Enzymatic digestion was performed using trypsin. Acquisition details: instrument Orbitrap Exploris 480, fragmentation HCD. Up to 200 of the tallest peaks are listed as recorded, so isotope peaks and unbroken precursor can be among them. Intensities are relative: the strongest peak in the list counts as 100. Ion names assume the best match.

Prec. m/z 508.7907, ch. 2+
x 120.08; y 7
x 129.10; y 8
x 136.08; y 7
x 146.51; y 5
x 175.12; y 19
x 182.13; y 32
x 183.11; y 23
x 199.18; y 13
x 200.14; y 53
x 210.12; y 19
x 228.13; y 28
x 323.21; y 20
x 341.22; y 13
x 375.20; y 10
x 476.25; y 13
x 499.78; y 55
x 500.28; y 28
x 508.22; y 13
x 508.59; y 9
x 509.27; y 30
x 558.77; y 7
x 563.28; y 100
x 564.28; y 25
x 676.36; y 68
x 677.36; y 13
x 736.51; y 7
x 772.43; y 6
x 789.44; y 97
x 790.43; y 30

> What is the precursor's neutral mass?
Using (m/z − 1.00728) × 2, the mass is 1015.567 Da.

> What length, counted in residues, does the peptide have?
9 residues in total.

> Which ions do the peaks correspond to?
  175.12 y1 +R
  375.20 y3 +AE
  476.25 y4 +T
  563.28 y5 +S
  676.36 y6 +I
  789.44 y7 +L
  228.13 b2 +QV
  341.22 b3 +L
  210.12 b2-18
  323.21 b3-18
  200.14 a2
  499.78 prec-18(2+)
  500.28 prec-18(2+) 13C
  564.28 y5 13C
  677.36 y6 13C

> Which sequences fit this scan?
QVLISTAER
Confidence in the match: secure